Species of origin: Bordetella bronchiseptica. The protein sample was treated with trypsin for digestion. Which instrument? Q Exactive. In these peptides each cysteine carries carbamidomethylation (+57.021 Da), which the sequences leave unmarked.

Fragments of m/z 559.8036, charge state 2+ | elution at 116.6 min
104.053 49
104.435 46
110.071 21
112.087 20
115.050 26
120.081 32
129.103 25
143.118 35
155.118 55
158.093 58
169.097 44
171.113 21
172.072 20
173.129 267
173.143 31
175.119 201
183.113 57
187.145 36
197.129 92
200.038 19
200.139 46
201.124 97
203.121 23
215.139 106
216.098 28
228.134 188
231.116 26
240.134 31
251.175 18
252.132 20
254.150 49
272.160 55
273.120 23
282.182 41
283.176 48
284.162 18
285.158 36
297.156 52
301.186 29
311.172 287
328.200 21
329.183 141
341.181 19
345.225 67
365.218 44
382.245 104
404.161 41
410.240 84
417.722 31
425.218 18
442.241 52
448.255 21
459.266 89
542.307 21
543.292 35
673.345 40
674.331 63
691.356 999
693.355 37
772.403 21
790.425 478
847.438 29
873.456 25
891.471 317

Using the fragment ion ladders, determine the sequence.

The precursor, m/z 559.8036 with charge state 2+, has neutral mass 1117.593 Da.

y series, C-terminal residue first, counted from water plus a proton (19.018):
y1 175.119: +156.101 = R
y3 345.225: +170.106 = maybe A + V, or G + L/I; order not shown
y4 459.266: +114.041 = N
y6 691.356: +232.090 = maybe M + T; order not shown
y7 790.425: +99.069 = V
y8 891.471: +101.046 = T
Delta (MH+ - last y): 227.13 = maybe A + R, or L/I + N, or Q + V; order not shown

b ladder from the N-terminus, baseline proton = 1.007:
b? 115.050: +114.043 = a gap consistent with N, or G + G
b? 228.134: +113.084 = L/I
b? 329.183: +101.049 = T

Result: (114.043 Da)LTV(232.090 Da)N(170.106 Da)R, incomplete where a mass is shown. L stands for leucine or isoleucine, which have the same mass.

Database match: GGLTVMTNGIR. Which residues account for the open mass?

114.043 Da is GG, whose residues add up to 114.043.
232.090 Da is MT, whose residues add up to 232.088.
170.106 Da is GI, whose residues add up to 170.106.
Calculated mass 1117.591 Da; observed 1117.593 Da.

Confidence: 99%
Peak assignments: immonium M (104.053); immonium R-NH3 (112.087); b2 (115.050); int(GL-CO) (143.118); y1-NH3 (158.093); int(GL) (171.113); int(NG) (172.072); int(TV-CO) (173.129); y1 (175.119); int(TV-H2O) (183.113); int(LT-CO) (187.145); int(LT-H2O) (197.129); a3 (200.139); int(TV) (201.124); int(VM-CO) (203.121); int(LT) (215.139); int(TN) (216.098); b3 (228.134); int(VM) (231.116); int(GLT-H2O) (254.150); int(GLT) (272.160); int(TNG) (273.120); int(NGI) (285.158); a4 (301.186); b4-H2O (311.172); y3-NH3 (328.200); b4 (329.183); y3 (345.225); int(MTNG) (404.161); b5-H2O (410.240); y4-NH3 (442.241); y4 (459.266); y5-H2O (542.307); y5-NH3 (543.292); y6-H2O (673.345); y6-NH3 (674.331); y6 (691.356); y7 (790.425); y8-H2O (873.456); y8 (891.471)